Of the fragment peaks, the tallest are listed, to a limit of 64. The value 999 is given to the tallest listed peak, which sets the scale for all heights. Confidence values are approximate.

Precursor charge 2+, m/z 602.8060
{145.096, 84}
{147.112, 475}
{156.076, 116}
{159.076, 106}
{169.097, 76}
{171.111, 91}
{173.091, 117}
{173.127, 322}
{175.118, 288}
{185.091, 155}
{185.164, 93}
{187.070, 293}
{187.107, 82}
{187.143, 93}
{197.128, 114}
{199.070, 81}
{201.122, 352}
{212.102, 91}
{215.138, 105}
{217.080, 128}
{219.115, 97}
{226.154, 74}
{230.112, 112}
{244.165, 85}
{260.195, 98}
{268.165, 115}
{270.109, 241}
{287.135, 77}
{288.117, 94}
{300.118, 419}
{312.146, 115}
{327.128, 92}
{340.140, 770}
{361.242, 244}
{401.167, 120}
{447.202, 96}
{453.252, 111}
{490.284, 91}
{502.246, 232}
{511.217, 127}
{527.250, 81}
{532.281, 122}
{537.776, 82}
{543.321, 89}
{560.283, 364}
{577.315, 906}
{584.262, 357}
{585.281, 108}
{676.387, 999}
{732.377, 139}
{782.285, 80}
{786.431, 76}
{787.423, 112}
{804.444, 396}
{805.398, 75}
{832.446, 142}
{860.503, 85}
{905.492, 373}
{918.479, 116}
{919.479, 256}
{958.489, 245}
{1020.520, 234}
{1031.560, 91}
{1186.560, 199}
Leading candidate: [Acetyl]-AADTQVSETLK, probability 99%
Modified residues: acetylation on the N-terminus
Formula: C50H85N13O21
Calculated mass: 1203.5983 Da
Mass error: -0.7 ppm
Bond coverage: 9 of 10
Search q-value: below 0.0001
Neutral mass: 1203.597 Da
Stretches of unproven order: A1-A2
Marked peaks: 147.112 [y1] | 159.076 [AD-CO internal] | 169.097 [VS-H2O internal] | 185.091 [b2] | 187.070 [AD internal] | 187.107 [VS internal] | 187.143 [TL-CO internal] | 197.128 [TL-H2O internal] | 199.070 [DT-H2O internal] | 212.102 [TQ-H2O internal] | 215.138 [TL internal] | 217.080 [DT internal] | 230.112 [TQ internal] | 260.195 [y2] | 270.109 [ADT-H2O internal] | 288.117 [ADT internal] | 300.118 [b3] | 361.242 [y3] | 401.167 [b4] | 453.252 [y8²⁺] | 490.284 [y4] | 502.246 [y9-NH3²⁺] | 511.217 [b5-H2O] | 537.776 [y10-NH3²⁺] | 560.283 [y5-NH3] | 577.315 [y5] | 676.387 [y6] | 786.431 [y7-H2O] | 787.423 [y7-NH3] | 804.444 [y7] | 905.492 [y8] | 1020.520 [y9]

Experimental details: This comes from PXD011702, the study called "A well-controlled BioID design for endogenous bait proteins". The sample originates from Homo sapiens. Recorded for this sample: strain: HCT116; material: cells; treatment: doxorubicin and biotin; dose: doxorubicin 1 µM; biotin 50 µM; time: 24 h; medium: McCoy's 5A with dialyzed FBS; extract: streptavidin enrichment of biotinylated proteins. Protein cleavage by trypsin. For these measurements the instrument was Q Exactive. Fragments with a clear isotope pattern were recalculated as singly charged ions.